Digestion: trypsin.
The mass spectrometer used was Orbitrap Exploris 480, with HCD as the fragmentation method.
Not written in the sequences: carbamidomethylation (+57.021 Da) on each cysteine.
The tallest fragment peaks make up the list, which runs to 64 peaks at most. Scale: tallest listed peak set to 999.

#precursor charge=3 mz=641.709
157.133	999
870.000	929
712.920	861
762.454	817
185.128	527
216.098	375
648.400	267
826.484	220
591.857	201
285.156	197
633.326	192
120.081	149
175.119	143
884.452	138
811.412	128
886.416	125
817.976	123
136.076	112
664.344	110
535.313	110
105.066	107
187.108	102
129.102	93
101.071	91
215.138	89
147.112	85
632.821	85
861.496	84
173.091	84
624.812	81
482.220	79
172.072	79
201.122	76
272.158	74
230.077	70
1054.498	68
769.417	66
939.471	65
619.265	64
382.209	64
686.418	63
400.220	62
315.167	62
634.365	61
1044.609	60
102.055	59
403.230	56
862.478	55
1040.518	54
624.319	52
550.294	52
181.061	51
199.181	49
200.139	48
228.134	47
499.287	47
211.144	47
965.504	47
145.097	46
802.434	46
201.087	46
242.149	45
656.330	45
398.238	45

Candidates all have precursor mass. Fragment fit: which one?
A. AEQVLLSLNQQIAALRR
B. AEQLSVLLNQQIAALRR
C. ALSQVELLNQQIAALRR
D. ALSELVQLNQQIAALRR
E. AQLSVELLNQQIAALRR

Pick C, ALSQVELLNQQIAALRR. Match counts for b and y ions: 4 for A, 5 for B, 12 for C, 7 for D and 8 for E.

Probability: 99%
Ion assignments:
  101.071 imm(Q)
  102.055 imm(E)
  157.133 a2
  175.119 y1
  185.128 b2
  200.139 internal QV-28
  201.122 internal LS
  216.098 internal SQ
  228.134 internal QV
  242.149 internal QI
  272.158 b3
  315.167 internal SQV
  382.209 b4-18
  400.220 b4
  499.287 b5
  535.313 y9^2
  591.857 y10^2
  648.400 y11^2
  712.920 y12^2
  762.454 y13^2
  817.976 y14-17^2
  826.484 y14^2
  870.000 y15^2